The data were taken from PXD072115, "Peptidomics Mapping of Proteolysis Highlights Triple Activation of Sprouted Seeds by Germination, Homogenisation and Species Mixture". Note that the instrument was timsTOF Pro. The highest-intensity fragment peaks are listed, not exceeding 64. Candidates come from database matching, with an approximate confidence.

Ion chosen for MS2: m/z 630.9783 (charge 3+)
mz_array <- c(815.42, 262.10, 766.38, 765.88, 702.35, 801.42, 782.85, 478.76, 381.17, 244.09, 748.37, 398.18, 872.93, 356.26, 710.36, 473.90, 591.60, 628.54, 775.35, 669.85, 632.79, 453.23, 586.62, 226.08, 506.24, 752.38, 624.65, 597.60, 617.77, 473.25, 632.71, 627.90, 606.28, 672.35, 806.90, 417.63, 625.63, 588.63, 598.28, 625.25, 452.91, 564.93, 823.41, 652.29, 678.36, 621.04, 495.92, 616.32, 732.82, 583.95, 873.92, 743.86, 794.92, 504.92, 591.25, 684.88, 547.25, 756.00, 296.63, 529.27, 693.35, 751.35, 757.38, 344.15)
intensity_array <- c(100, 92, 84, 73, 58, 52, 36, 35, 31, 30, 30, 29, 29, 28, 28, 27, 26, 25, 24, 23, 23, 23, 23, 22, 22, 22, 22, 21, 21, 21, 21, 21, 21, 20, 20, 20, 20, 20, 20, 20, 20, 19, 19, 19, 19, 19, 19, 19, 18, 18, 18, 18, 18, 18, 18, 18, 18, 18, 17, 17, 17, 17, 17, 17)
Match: VKKPIENM[Oxidation]TSSGNQVDQ
Estimated confidence: strong
Molecular formula: C77H131N23O30S; Precursor mass error: -1.2 ppm; Matched intensity: 33%; Bond coverage: 6 of 16; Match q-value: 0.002; Taxon: Cicer arietinum
Peak labels:
m/z 815.42: b_15 2+
m/z 262.10: y_2
m/z 766.38: b_14 2+ isotope
m/z 765.88: b_14 2+
m/z 478.76: b_8 2+
m/z 244.09: y_2-H2O
m/z 872.93: b_16 2+
m/z 356.26: b_3
m/z 806.90: b_15-NH3 2+
m/z 616.32: b_11 2+
m/z 693.35: b_13-NH3 2+
m/z 757.38: b_14-NH3 2+
m/z 344.15: y_3-NH3